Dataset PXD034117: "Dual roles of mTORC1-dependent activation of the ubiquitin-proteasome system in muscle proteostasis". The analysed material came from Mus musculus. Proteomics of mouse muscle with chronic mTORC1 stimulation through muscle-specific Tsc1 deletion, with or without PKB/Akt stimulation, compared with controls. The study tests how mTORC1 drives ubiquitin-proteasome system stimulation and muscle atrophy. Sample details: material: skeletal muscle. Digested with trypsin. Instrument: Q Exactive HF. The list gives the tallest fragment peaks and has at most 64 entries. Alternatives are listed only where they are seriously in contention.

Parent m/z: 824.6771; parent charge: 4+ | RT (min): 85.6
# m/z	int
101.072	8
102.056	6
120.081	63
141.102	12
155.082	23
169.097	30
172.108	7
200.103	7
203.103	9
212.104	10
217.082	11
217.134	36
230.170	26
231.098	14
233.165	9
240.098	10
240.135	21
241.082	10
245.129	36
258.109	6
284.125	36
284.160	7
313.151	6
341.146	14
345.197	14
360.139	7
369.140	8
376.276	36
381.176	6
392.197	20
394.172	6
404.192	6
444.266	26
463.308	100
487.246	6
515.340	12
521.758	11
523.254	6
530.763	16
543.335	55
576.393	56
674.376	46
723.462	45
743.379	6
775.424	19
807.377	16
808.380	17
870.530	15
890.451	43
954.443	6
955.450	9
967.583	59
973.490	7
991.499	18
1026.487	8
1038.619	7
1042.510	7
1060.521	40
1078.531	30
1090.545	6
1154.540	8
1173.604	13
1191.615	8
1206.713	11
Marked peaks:
376.28 y1 +K(tmt)
463.31 y2 +S
576.39 y3 +I
723.46 y4 +F
870.53 y5 +F
967.58 y6 +P
1038.62 y7 +A
1206.71 y9 +PA
345.20 b1 +(tmt)-D
444.27 b2 +V
543.34 b3 +V
674.38 b4 +M
775.42 b5 +T
890.45 b6 +D
991.50 b7 +T
1078.53 b8 +S
1191.62 b9 +I
973.49 b7-H2O
1060.52 b8-H2O
1173.60 b9-H2O
515.34 a3
141.10 PA-CO internal
155.08 GP internal
169.10 PA internal
172.11 QA-CO internal
200.10 QA internal
203.10 TE-CO internal
212.10 GPG internal
217.08 TD internal
217.13 PF-CO internal
231.10 TE internal
240.10 EQ-H2O internal
240.14 PAA internal
245.13 PF internal
258.11 EQ internal
284.13 PGE internal
341.15 GPGE internal
360.14 TEE internal
381.18 PGEP internal
392.20 PFF internal
523.25 PGEPAA internal
101.07 imm. Q
102.06 imm. E
120.08 imm. F
230.17 intact tag
ID: (tmt)-DVVMTDTSITEEQAGPGEPAAPFFISK(tmt)
Certainty: confident, 99%
Chemical formula: C141[13C]8H233N31[15N]2O48S
Monoisotopic mass: 3294.6736 Da
Precursor mass error: +1.7 ppm
Share of listed intensity explained: 87%
Observed mass: 3294.679 Da